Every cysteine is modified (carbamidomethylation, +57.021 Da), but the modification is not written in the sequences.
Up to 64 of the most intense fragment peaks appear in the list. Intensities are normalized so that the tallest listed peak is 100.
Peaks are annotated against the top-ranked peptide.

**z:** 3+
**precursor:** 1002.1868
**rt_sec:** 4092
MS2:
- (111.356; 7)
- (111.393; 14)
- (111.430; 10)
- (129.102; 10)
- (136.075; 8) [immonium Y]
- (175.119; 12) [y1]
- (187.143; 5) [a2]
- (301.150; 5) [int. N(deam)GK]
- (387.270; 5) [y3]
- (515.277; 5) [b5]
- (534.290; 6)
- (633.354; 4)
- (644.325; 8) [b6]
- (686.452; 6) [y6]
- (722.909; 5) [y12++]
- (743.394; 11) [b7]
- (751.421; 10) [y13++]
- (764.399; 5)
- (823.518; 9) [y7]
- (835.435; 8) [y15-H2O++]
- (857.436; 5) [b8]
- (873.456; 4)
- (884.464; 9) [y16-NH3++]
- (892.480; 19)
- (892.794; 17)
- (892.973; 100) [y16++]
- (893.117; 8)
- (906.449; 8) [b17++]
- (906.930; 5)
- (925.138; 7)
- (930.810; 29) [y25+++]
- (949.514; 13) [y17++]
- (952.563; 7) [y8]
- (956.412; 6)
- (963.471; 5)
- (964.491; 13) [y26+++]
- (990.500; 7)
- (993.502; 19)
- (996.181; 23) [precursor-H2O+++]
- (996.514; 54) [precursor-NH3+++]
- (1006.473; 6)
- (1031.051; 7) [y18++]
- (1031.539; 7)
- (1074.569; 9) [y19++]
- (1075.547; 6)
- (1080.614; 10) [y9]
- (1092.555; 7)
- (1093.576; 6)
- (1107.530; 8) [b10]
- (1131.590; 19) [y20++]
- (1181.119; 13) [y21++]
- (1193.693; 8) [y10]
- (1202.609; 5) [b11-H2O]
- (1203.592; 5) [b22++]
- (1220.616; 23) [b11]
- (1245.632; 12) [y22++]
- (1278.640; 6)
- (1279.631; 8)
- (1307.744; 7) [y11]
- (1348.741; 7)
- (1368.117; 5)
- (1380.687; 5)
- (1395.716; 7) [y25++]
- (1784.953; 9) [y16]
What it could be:
* LTN(deam)GKEVNSYIPGEGHNLQEHSIVLVR 95%
Mods: deamidation on N3
Formula: C131H210N38O43
Theoretical neutral mass: 3003.5414 Da
Precursor error: -0.9 ppm
Backbone bonds with an ion: 20 of 26
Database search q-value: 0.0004
Precursor neutral mass: 3003.539 Da

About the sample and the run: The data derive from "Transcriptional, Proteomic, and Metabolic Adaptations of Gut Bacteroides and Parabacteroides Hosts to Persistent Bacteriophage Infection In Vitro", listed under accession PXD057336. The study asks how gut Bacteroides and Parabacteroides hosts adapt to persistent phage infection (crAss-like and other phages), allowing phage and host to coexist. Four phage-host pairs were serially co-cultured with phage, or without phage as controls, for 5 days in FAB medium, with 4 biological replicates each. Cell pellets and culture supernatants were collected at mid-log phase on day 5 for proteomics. Protease: trypsin. Instrument: Orbitrap Exploris 480, HCD.